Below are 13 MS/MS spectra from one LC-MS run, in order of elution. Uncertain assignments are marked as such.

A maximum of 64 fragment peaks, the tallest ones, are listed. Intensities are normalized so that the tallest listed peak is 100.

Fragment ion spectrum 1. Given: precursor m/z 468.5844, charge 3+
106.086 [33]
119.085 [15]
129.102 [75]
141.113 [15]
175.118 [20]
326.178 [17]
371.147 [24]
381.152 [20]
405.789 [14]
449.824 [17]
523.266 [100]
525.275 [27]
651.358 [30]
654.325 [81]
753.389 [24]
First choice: ARPAEEVKGYQR
Estimated probability: 90%
Cleavages seen: 5 of 11; Protein: Malate dehydrogenase (BATR1942_12745, A0ABM5M063); Order not fixed by the main ion series: A1-E5, G9-Q11
Labelled peaks: y(1) = 175.118, y(5)^2 = 326.178, y(4) = 523.266, b(5) = 525.275, y(5) = 651.358, b(6) = 654.325, b(7) = 753.389

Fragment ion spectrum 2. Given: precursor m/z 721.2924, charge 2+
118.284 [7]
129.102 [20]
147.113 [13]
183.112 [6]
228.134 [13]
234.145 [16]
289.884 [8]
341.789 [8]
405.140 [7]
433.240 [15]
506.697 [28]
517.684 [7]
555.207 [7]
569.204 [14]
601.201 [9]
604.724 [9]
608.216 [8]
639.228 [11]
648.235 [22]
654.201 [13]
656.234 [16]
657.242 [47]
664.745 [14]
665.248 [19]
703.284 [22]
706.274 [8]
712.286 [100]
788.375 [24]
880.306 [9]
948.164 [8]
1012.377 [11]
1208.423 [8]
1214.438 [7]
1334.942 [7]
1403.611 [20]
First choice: INSDGEPEEGAASK + a calcium ion in place of two protons (+37.947 Da) (site open)
Estimated probability: 90%
Protein: Oligopeptide ABC transporter (Binding lipoprotein) (BATR1942_03350, A0ABM5LUU7)
Labelled peaks: y(1)-H2O = 129.102, y(1) = 147.113, b(2) = 228.134, y(2) = 234.145, y(5) = 433.240, y(10)^2 = 506.697, y(11)-H2O^2 = 555.207, b(6) = 654.201, y(13)-NH3^2 = 656.234, y(13)^2 = 664.745, y(13)^2+i = 665.248, precursor-H2O^2 = 712.286, y(8) = 788.375, b(8) = 880.306, y(10) = 1012.377, b(12) = 1208.423, y(12) = 1214.438

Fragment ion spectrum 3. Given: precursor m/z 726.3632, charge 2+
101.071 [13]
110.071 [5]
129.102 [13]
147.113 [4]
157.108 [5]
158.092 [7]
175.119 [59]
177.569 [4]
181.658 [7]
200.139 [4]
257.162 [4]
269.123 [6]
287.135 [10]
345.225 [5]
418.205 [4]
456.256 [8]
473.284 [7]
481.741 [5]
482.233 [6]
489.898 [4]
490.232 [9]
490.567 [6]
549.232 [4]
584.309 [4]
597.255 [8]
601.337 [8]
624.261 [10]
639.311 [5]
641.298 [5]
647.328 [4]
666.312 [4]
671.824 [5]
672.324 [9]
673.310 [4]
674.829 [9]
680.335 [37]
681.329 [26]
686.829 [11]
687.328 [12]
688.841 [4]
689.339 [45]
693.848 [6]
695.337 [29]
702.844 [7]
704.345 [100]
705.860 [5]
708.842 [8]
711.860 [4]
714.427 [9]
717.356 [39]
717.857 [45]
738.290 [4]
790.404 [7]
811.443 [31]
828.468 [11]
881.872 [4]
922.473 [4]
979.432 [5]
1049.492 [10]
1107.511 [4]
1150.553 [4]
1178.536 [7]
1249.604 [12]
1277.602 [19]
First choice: GTQVSENLQQAVR, carrying a sodium ion in place of a proton (+21.982 Da) at an undetermined site
Estimated probability: 90%
Protein: Spore peptidoglycan hydrolase (BATR1942_18690, A0ABN3ZFU9)
Labelled peaks: immonium Q = 101.071, y(1)-H2O = 157.108, y(1)-NH3 = 158.092, y(1) = 175.119, y(2)-NH3 = 257.162, b(3)-H2O = 269.123, b(3) = 287.135, y(3) = 345.225, y(4)-NH3 = 456.256, y(4) = 473.284, y(8)-NH3^2 = 481.741, y(5)-NH3 = 584.309, y(5) = 601.337, b(6) = 624.261, y(11)^2 = 647.328, y(12)-H2O^2 = 688.841, y(12)-NH3^2 = 689.339, y(6) = 714.427, precursor-H2O^2 = 717.356, precursor-NH3^2 = 717.857, b(7) = 738.290, y(7)-NH3 = 811.443, y(7) = 828.468, b(9) = 979.432, y(9)-NH3 = 1049.492, b(10) = 1107.511, b(11) = 1178.536, b(12) = 1277.602

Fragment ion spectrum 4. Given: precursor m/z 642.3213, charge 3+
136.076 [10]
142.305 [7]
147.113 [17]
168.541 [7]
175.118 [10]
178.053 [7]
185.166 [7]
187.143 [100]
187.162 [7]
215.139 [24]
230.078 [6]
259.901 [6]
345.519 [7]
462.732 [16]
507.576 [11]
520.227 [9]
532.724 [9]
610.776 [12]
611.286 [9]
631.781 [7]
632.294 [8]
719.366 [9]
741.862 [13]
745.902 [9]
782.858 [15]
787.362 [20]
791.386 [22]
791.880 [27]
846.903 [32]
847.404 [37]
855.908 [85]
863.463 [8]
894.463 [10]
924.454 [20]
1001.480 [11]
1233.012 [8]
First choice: not identified

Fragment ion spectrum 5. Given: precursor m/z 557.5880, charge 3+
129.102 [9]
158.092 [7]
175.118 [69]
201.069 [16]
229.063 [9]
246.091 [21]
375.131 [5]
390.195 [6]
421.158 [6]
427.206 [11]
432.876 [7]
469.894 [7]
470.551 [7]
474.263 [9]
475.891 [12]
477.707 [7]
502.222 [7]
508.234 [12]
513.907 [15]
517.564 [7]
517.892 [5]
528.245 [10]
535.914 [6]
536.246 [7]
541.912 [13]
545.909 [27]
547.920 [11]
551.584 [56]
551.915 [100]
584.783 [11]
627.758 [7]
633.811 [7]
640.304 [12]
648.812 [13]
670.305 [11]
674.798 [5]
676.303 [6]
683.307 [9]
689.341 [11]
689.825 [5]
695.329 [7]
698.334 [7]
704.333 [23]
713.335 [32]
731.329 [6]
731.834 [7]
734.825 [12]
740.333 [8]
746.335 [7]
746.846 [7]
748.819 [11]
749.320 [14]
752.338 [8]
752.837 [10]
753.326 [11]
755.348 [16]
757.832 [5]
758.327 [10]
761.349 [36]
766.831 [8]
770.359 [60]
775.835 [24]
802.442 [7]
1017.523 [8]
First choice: none found

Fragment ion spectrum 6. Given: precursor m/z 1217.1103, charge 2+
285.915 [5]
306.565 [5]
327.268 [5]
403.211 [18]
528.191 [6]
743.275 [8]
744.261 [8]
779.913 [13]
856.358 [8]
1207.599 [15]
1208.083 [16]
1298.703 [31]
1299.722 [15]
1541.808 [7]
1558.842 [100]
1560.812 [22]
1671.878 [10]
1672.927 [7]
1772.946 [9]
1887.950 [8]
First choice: QSEEADTLPYPLQNTLTKPMR isolated at M+1
Estimated probability: 60%
Labelled peaks: y(3) = 403.211, b(5)-NH3 = 528.191, b(7)-H2O = 743.275, b(7)-NH3 = 744.261, y(13)^2 = 779.913, b(8)-H2O = 856.358, precursor-H2O^2 = 1207.599, precursor-NH3^2 = 1208.083, y(11) = 1298.703, y(13)-NH3 = 1541.808, y(15) = 1772.946, y(16) = 1887.950

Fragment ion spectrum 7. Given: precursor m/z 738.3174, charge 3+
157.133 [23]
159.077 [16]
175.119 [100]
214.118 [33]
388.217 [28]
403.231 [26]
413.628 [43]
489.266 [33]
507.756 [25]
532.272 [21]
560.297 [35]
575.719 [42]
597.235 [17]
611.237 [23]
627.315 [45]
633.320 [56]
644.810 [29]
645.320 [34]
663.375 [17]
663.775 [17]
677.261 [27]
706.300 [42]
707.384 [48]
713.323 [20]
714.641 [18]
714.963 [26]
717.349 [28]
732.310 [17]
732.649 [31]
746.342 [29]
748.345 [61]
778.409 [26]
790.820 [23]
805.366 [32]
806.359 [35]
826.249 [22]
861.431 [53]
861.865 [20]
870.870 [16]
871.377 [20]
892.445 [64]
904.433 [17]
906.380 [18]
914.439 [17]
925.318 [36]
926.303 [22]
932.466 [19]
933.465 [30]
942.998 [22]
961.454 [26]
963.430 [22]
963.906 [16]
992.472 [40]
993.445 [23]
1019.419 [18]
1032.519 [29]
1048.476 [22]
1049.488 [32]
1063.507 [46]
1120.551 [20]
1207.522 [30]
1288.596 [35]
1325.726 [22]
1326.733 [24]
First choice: ASENAEADVPQAMIDTELDR with a calcium ion in place of two protons (+37.947 Da) (unlocalised)
Estimated probability: 90%
Protein: Trigger factor (tig, A0ABM5LZT8)
Labelled peaks: b(2) = 159.077, y(1) = 175.119, y(3) = 403.231, y(4) = 532.272, y(5) = 633.320, y(11)^2 = 644.810, precursor-H2O^3 = 732.310, precursor-NH3^3 = 732.649, y(6) = 748.345, y(14)^2 = 806.359, b(8) = 826.249, y(7) = 861.431, y(15)-H2O^2 = 861.865, y(15)^2 = 870.870, y(15)^2+i = 871.377, y(16)^2 = 906.380, b(9) = 925.318, y(8) = 992.472, y(18)-NH3^2 = 1019.419, y(9) = 1063.507

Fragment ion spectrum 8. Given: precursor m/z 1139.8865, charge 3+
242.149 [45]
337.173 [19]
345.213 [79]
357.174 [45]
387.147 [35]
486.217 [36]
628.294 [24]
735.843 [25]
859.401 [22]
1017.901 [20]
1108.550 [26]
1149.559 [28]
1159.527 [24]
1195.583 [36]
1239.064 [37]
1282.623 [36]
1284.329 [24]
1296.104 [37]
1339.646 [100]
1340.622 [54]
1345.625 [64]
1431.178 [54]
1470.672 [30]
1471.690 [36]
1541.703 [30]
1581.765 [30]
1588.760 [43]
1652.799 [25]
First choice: LQDAEAVTIGKLNMDEFAMGSSTENSGFKPTK isolated at M+1
Estimated probability: 75%
Lower-ranked matches: LQDAEAVTIGKLN(deam)MDEFAMGSSTENSGFKPTK (15%)
Protein: Glutamyl-tRNA(Gln) amidotransferase subunit A (gatA, A0ABM5LTF3)
Labelled peaks for the first candidate: b(2) = 242.149, y(3) = 345.213, b(3) = 357.174, int(DAEA) = 387.147, b(6) = 628.294, y(14)^2 = 735.843, y(10) = 1108.550, y(11) = 1195.583, y(12) = 1282.623, y(13) = 1339.646, y(25)^2 = 1345.625, y(14) = 1470.672, y(15) = 1541.703, b(15)-H2O = 1581.765

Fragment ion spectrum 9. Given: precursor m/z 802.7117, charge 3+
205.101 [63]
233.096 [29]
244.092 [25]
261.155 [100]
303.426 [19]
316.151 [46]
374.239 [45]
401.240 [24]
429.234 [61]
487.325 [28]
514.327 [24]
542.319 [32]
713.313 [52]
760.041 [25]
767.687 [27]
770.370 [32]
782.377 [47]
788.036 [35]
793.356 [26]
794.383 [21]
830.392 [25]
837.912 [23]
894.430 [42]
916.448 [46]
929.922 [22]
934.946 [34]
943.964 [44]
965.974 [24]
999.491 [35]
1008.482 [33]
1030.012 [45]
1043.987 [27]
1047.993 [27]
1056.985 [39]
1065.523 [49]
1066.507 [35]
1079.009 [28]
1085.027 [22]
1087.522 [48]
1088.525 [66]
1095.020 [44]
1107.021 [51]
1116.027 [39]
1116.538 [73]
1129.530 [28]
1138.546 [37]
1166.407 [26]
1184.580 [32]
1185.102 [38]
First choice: MTDGAVLVTTSTDRDMITALEK + a calcium ion in place of two protons (+37.947 Da) (site open)
Estimated probability: 40%
Labelled peaks: a(2) = 205.101, b(2) = 233.096, b(15)^2 = 782.377, y(16)^2 = 916.448, y(17)^2 = 965.974, y(19)^2 = 1030.012, y(20)-NH3^2 = 1079.009, y(20)^2 = 1087.522, y(21)-NH3^2 = 1129.530

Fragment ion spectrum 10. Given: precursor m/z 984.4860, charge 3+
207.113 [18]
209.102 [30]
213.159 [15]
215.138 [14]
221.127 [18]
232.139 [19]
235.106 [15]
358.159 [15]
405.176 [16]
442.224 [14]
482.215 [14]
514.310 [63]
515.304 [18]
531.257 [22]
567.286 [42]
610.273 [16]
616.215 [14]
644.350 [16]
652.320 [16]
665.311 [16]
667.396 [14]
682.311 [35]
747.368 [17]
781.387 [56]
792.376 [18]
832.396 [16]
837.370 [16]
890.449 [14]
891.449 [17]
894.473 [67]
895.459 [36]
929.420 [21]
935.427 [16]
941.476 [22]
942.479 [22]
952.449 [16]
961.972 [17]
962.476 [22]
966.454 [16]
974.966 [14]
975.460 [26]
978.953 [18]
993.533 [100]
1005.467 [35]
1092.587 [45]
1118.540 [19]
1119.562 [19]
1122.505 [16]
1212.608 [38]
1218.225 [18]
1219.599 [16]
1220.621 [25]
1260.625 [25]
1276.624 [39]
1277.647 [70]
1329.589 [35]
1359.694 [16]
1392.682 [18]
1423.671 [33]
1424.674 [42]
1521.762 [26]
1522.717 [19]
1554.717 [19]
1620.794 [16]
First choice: AHAAMQKDVDYVVEDGQVVIVDSFTGR isolated at M+2
Estimated probability: 99%
Cleavages seen: 10 of 26; Protein: Protein translocase subunit SecA (secA, A0ABM5M1H7); Order not fixed by the main ion series: A1-H2, A3-M5, K7-V12, V13-Q17, V19-I20, S23-T25, G26-R27
Labelled peaks: b(2) = 209.102, y(2) = 232.139, b(5) = 482.215, y(5) = 567.286, b(6) = 610.273, b(12)^2 = 665.311, y(6) = 682.311, y(7) = 781.387, b(17)^2 = 929.420, b(9)-NH3 = 935.427, b(18)^2 = 978.953, y(9) = 993.533

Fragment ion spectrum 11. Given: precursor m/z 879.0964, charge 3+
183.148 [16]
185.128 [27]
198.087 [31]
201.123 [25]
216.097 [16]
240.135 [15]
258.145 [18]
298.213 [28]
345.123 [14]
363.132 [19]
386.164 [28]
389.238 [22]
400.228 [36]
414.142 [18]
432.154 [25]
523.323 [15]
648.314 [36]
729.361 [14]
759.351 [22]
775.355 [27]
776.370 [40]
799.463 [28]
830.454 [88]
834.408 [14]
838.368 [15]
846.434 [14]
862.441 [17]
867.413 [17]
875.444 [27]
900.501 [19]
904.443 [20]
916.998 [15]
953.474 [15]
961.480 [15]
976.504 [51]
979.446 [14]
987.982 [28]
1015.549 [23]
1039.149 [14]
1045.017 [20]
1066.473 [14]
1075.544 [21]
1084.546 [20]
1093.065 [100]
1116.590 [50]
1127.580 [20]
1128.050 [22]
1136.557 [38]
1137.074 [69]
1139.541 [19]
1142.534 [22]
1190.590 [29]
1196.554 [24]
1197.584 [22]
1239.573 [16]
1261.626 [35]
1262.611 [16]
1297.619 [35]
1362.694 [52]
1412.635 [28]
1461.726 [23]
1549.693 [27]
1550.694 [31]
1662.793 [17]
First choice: GTGM(ox)SPLAQILHDTGYTVQGSDIEK isolated at M+1
Estimated probability: 99%
Cleavages seen: 15 of 24; Protein: UDP-N-acetylmuramate--L-alanine ligase (murC, A0ABM5LZY5); Order not fixed by the main ion series: G1-G3, P6-L7, A8-I10, G20-D22, I23-K25
Labelled peaks: int(LA) = 185.128, b(3)-H2O = 198.087, int(TV) = 201.123, b(3) = 216.097, y(2)-H2O = 258.145, b(4)-H2O = 345.123, b(4) = 363.132, b(5)-CH4SO = 386.164, y(3) = 389.238, b(5)-H2O = 432.154, int(PLAQI) = 523.323, y(6) = 648.314, y(7)-NH3 = 759.351, y(14)^2 = 775.355, y(7) = 776.370, y(8) = 875.444, y(9) = 976.504, y(18)^2 = 987.982, y(20)-NH3^2 = 1084.546, y(20)^2 = 1093.065, y(21)-H2O^2 = 1127.580, y(21)-NH3^2 = 1128.050, y(21)^2 = 1136.557, y(10) = 1139.541, y(11) = 1196.554, y(12) = 1297.619, y(13) = 1412.635, y(14) = 1549.693, y(14)+i = 1550.694, y(15) = 1662.793

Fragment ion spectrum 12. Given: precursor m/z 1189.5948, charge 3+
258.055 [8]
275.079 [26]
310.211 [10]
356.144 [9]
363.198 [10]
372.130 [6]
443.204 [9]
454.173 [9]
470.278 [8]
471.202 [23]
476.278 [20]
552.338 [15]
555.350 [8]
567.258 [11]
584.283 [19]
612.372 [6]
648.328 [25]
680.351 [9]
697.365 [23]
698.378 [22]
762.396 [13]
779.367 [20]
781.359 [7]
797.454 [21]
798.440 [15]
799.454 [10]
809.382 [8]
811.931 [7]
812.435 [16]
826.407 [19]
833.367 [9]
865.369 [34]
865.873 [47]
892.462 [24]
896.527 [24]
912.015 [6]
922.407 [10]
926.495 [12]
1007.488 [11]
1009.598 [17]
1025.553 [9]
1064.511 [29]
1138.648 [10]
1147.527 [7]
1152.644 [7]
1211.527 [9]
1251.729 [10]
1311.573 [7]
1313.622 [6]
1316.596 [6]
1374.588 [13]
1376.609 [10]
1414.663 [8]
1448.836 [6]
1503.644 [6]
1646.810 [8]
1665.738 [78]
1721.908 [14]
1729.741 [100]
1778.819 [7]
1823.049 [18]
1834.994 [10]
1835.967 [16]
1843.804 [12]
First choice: C(cam)NPVLLEPIMKVEVVIPEEYM(ox)GDIMGDITSR isolated at M+3
Estimated probability: 99%
Cleavages seen: 20 of 30; Protein: Elongation factor G (fusA, A0ABN3ZF15); Order not fixed by the main ion series: C1-N2, P8-E13, P17-E18, G26-D27, T29-R31
Labelled peaks: b(2)-NH3 = 258.055, b(2) = 275.079, int(PVL) = 310.211, int(PEE) = 356.144, y(3) = 363.198, b(3) = 372.130, a(4) = 443.204, b(4)-NH3 = 454.173, int(PIMK) = 470.278, b(4) = 471.202, y(4) = 476.278, int(PVLLE) = 552.338, b(5)-NH3 = 567.258, b(5) = 584.283, y(6) = 648.328, b(6)-NH3 = 680.351, b(6) = 697.365, b(13)^2 = 762.396, y(7) = 779.367, b(7)-NH3 = 809.382, b(14)^2 = 811.931, b(14)^2+i = 812.435, b(7) = 826.407, y(15)-CH4SO^2 = 833.367, y(15)^2 = 865.369, y(15)^2+i = 865.873, y(8) = 892.462, y(9) = 1007.488, y(10) = 1064.511, y(11)-CH4SO = 1147.527, y(11) = 1211.527, y(12) = 1374.588, y(13) = 1503.644, y(15)-CH4SO = 1665.738, b(15) = 1721.908, y(15) = 1729.741, y(16)-CH4SO = 1778.819, b(16) = 1834.994

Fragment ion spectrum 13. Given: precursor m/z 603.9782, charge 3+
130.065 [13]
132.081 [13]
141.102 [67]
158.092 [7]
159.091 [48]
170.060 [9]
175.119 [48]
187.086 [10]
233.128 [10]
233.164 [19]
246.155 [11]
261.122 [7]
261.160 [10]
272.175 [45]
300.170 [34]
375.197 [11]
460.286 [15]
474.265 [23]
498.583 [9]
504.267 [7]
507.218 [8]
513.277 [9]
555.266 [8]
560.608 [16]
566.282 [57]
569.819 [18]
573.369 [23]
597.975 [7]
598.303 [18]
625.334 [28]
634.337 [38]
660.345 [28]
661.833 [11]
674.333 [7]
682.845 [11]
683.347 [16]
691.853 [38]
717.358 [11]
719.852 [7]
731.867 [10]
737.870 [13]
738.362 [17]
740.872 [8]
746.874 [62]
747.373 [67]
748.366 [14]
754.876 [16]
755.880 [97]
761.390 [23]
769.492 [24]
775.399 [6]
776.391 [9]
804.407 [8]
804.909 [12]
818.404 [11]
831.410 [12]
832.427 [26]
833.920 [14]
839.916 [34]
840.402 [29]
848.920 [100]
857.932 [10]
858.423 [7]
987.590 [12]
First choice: IWQDEIFAPVLSVVR with a calcium ion in place of two protons (+37.947 Da); the site is not settled
Estimated probability: 90%
Protein: Malonate-semialdehyde dehydrogenase (iolA, A0ABN3Z6U2)
Labelled peaks: y(1)-NH3 = 158.092, immonium W = 159.091, y(1) = 175.119, int(IF-CO) = 233.164, int(IF) = 261.160, a(2) = 272.175, b(2) = 300.170, y(4) = 460.286, y(14)^3 = 566.282, y(5) = 573.369, precursor-H2O^3 = 597.975, precursor-NH3^3 = 598.303, y(11)-H2O^2 = 625.334, y(11)^2 = 634.337, y(12)-H2O^2 = 682.845, y(12)-H2O^2+i = 683.347, y(12)^2 = 691.853, y(13)-H2O^2 = 746.874, y(13)-NH3^2 = 747.373, y(13)^2 = 755.880, y(7) = 769.492, y(14)-H2O^2 = 839.916, y(14)-NH3^2 = 840.402, y(14)^2 = 848.920, y(9) = 987.590

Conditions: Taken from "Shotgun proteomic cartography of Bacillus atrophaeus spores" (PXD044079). Species sampled: Bacillus atrophaeus ATCC 9372. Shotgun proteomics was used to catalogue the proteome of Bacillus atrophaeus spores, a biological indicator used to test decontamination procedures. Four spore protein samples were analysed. Conditions of this sample: strain: ATCC 9372; material: spores; extract: SDS-PAGE single band, trypsin digest. The protease here was trypsin. For these measurements the instrument was Q Exactive HF.